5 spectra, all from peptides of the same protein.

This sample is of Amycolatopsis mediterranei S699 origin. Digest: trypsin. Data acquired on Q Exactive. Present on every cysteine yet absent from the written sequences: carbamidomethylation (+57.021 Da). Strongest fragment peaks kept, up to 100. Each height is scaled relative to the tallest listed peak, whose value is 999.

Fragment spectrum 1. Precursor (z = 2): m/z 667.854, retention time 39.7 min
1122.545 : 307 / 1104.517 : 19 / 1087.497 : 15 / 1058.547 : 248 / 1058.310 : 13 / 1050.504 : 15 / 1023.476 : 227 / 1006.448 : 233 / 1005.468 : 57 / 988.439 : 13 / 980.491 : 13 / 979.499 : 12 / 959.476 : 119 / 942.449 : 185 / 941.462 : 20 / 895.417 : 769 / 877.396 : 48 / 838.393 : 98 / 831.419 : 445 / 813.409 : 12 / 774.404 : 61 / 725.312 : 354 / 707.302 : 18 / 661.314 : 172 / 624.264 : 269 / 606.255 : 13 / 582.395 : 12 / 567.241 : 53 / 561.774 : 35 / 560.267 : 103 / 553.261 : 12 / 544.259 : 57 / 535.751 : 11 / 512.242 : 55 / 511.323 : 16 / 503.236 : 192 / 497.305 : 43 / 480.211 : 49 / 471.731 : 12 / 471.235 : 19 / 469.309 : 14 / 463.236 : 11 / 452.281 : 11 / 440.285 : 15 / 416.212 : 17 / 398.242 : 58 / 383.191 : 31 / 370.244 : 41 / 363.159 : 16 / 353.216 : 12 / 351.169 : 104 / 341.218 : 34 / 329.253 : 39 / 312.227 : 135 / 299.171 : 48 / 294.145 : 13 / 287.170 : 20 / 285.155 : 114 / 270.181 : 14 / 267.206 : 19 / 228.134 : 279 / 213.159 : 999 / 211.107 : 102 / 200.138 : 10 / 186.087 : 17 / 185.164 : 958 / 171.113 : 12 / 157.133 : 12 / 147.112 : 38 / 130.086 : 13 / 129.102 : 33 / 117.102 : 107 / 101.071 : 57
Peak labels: 147.112 y1 +K, 294.145 y2 +M(ox), 351.169 y3 +G, 480.211 y4 +E, 567.241 y5 +S, 624.264 y6 +G, 725.312 y7 +T, 363.159 y7 2+, 838.393 y8 +L, 895.417 y9 +G, 1023.476 y10 +Q, 512.242 y10 2+, 1122.545 y11 +V, 561.774 y11 2+, 213.159 b2 +VI, 312.227 b3 +V, 440.285 b4 +Q, 497.305 b5 +G, 129.102 y1-H2O, 130.086 y1-NH3, 287.170 y3-CH4SO, 416.212 y4-CH4SO, 560.267 y6-CH4SO, 606.255 y6-H2O, 661.314 y7-CH4SO, 707.302 y7-H2O, 831.419 y9-CH4SO, 877.396 y9-H2O, 959.476 y10-CH4SO, 1005.468 y10-H2O, 1006.448 y10-NH3, 503.236 y10-H2O 2+, 1058.547 y11-CH4SO, 553.261 y11-NH3 2+, 185.164 a2, 469.309 a5, 171.113 internal GL, 186.087 internal QG, 200.138 internal VQ-CO, 228.134 internal VQ, 285.155 internal VQG, 299.171 internal QGL, 341.218 internal IVQ, 398.242 internal IVQG, 101.071 immonium Q
Candidate peptides: {"VIVQGLTGSEGM(ox)K": "99%"}

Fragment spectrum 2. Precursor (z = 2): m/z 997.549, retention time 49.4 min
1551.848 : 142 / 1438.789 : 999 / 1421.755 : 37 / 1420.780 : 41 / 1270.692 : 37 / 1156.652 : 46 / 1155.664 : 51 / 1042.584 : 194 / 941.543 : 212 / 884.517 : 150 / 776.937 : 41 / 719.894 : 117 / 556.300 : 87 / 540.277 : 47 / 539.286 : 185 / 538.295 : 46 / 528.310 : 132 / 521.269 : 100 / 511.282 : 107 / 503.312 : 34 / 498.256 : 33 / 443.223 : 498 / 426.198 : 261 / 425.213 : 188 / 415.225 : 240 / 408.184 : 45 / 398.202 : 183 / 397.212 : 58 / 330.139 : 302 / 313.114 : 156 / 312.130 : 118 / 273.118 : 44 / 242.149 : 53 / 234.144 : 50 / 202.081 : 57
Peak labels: 234.144 y2 +SK, 503.312 y5 +GLV, 884.517 y9, 941.543 y10 +G, 1042.584 y11 +T, 1155.664 y12 +I, 1270.692 y13 +D, 1438.789 y15 +PA, 719.894 y15 2+, 1551.848 y16 +I, 202.081 b2 +SN, 273.118 b3 +A, 330.139 b4 +G, 443.223 b5 +I, 556.300 b6 +I, 1420.780 y15-H2O, 1421.755 y15-NH3, 312.130 b4-H2O, 313.114 b4-NH3, 425.213 b5-H2O, 426.198 b5-NH3, 538.295 b6-H2O, 539.286 b6-NH3, 415.225 a5, 528.310 a6, 242.149 internal AGI, 498.256 internal PADIT
Candidate peptides: {"SNAGIIPADITGPGNIGLVSK": "99%"}

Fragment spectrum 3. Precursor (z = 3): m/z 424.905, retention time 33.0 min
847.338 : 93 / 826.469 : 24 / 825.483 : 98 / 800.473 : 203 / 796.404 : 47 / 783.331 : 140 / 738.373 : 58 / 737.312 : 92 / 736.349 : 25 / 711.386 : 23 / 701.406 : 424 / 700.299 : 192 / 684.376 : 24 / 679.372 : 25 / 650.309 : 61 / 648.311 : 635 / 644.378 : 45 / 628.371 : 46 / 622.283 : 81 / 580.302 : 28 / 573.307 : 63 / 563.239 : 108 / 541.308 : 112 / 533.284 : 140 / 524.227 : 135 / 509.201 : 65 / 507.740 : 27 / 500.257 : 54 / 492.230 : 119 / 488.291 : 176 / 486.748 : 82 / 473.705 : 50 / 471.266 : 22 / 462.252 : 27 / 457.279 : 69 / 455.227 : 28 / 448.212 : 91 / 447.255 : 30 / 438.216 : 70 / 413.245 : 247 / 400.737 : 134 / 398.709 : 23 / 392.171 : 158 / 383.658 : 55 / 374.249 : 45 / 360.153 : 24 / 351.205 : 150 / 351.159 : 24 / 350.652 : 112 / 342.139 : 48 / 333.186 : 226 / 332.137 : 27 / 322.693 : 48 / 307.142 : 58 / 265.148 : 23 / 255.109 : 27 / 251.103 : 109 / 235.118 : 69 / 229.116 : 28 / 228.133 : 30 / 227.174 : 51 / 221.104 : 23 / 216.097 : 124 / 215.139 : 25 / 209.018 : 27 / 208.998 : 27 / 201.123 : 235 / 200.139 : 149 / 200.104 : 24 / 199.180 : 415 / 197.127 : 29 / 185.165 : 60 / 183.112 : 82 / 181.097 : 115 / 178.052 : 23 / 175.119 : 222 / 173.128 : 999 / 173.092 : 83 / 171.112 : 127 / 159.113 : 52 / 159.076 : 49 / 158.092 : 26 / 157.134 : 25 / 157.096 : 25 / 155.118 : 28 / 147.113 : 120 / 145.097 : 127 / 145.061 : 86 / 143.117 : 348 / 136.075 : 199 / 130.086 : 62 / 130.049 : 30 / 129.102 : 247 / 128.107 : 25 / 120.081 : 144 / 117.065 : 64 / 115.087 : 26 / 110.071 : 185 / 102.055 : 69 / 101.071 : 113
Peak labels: 147.113 y1 +K, 374.249 y3 +AR, 488.291 y4 +N, 644.378 y6 +GV, 322.693 y6 2+, 701.406 y7 +G, 351.205 y7 2+, 800.473 y8 +V, 400.737 y8 2+, 457.279 y9 2+ +I, 145.061 b2 +SG, 360.153 b4 +TN, 129.102 y1-H2O, 130.086 y1-NH3, 471.266 y4-NH3, 684.376 y7-NH3, 342.139 b4-H2O, 455.227 b5-H2O, 117.065 a2
Candidate peptides: {"SGTNIVGGVNARK": "99%"}

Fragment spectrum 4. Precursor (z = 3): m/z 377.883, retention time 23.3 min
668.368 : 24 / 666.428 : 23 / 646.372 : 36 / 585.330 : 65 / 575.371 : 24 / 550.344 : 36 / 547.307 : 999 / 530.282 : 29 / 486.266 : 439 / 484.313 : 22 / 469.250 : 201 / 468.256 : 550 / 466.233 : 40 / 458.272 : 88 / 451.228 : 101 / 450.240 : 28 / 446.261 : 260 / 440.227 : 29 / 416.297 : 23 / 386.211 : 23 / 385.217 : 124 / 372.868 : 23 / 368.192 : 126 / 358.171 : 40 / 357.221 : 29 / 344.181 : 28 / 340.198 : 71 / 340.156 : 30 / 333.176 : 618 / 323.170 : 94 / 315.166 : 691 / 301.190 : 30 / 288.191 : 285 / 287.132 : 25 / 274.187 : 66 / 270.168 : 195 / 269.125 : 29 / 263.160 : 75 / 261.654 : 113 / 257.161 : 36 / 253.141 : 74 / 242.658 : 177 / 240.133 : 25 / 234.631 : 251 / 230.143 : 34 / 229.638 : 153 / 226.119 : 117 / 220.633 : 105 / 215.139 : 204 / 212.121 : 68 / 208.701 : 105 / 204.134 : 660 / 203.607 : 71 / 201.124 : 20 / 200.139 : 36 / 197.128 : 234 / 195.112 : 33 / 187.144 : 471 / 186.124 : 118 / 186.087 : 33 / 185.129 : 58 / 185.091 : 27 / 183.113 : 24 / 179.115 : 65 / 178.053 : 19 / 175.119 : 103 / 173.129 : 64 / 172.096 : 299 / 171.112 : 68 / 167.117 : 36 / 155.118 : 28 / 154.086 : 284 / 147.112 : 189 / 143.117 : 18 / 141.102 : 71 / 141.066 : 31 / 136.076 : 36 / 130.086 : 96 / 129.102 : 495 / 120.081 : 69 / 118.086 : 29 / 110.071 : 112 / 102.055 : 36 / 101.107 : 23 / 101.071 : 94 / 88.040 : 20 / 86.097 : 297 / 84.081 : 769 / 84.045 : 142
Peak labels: 147.112 y1 +K, 204.134 y2 +G, 333.176 y3 +E, 446.261 y4 +I, 547.307 y5 +T, 646.372 y6 +V, 200.139 b2 +KA, 257.161 b3 +G, 385.217 b4 +Q, 486.266 b5 +T, 585.330 b6 +V, 129.102 y1-H2O, 130.086 y1-NH3, 186.124 y2-H2O, 315.166 y3-H2O, 530.282 y5-NH3, 183.113 b2-NH3, 240.133 b3-NH3, 120.081 b3-H2O 2+, 368.192 b4-NH3, 468.256 b5-H2O, 234.631 b5-H2O 2+, 668.368 b7-H2O, 101.107 a1, 357.221 a4, 458.272 a5, 173.129 internal TV-CO, 186.087 internal GQ, 187.144 internal TI-CO, 197.128 internal TI-H2O, 201.124 internal TV, 215.139 internal TI, 269.125 internal GQT-H2O, 287.132 internal GQT, 344.181 internal TIE, 358.171 internal AGQT, 84.045 immonium E-H2O, 84.081 immonium K-NH3, 86.097 immonium L/I, 101.071 immonium Q, 102.055 immonium E
Candidate peptides: {"KAGQTVTIEGK": "99%"}

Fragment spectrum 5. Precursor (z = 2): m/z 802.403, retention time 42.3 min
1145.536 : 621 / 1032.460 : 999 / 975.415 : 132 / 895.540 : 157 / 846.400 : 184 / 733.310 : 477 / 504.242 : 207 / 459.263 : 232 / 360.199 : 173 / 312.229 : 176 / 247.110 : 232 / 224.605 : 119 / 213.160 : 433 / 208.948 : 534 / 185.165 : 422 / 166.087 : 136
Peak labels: 504.242 y4, 733.310 y7 +GGD, 846.400 y8 +I, 1032.460 y10 +GE, 1145.536 y11 +I, 213.160 b2 +VI, 312.229 b3 +V, 459.263 b4 +M(ox), 185.165 a2, 247.110 internal VM(ox)
Candidate peptides: {"VIVM(ox)IGEIGGDAEER": "99%"}

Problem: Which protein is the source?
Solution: Succinate--CoA ligase [ADP-forming] subunit alpha (sucD, A0A9R0U686).

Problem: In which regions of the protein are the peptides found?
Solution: VIVQGLTGSEGMK (11-23), SGTNIVGGVNARK (31-43), KAGQTVTIEGK (43-53), SNAGIIPADITGPGNIGLVSK (139-159), VIVMIGEIGGDAEER (207-221).

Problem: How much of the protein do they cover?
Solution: Covered: 72 of 296 residues = 24%.